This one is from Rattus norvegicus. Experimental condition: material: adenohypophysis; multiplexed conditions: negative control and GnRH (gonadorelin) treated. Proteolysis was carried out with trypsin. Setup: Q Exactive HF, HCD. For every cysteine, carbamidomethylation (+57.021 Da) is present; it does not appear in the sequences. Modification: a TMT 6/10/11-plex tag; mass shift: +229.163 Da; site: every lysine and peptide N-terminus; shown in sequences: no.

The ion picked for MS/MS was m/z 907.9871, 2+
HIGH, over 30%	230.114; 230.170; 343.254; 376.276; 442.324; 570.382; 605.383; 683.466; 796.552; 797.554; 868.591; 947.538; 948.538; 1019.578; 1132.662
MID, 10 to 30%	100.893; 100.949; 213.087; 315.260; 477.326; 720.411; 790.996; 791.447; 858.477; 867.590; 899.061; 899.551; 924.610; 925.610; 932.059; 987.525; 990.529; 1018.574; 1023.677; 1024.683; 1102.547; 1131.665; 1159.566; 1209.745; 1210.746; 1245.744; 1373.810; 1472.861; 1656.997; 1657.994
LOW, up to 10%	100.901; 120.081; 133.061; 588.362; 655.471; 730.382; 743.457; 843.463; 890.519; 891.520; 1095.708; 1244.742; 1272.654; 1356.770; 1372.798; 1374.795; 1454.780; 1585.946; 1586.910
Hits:
1) ILDTADEN[Deamidated]GLLSLPN (99%)
Modifications: deamidation on N8
Precursor mass error: +4.6 ppm
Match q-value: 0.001
Residues whose order the peaks leave open: L2-A5, L11-L13
Assigned peaks:
133.061,y1+
230.114,y2+
343.254,b1+
743.457,b5+
858.477,b6+
987.525,b7+
1102.547,b8+
1159.566,b9+
1272.654,b10+
213.087,y2-NH3+
315.260,a1+
230.170,cleaved tag